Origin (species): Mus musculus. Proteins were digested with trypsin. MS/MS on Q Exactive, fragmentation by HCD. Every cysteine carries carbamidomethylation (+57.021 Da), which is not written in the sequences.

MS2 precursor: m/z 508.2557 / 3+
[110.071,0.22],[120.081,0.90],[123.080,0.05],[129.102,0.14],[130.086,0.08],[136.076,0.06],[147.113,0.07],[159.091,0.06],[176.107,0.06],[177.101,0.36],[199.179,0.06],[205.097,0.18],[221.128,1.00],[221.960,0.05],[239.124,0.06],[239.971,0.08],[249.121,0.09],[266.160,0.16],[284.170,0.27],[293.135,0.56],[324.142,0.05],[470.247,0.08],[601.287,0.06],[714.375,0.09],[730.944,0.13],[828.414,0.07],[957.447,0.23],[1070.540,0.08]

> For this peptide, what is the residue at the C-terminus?
Lysine, K.

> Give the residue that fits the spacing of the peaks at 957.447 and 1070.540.
Taking the difference yields 113.093, in agreement with leucine or isoleucine (L/I), residue mass 113.084.

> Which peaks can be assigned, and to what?
147.11: y1 | 284.17: y2 | 470.25: y3 | 601.29: y4 | 714.38: y5 | 828.41: y6 | 957.45: y7 | 1070.54: y8 | 249.12: b2 | 129.10: y1-H2O | 130.09: y1-NH3 | 266.16: y2-H2O | 221.13: a2 | 177.10: internal FG-CO | 205.10: internal FG | 324.14: internal WH | 110.07: Imm-H | 120.08: Imm-F | 159.09: Imm-W

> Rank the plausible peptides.
TFGFIENLMWHK
Posterior probability: 0.99
Runners-up: -

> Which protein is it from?
Zinc finger protein 865 (Znf865, Q3U3I9), residues 700 to 711 (other genes whose proteins hold it: 1).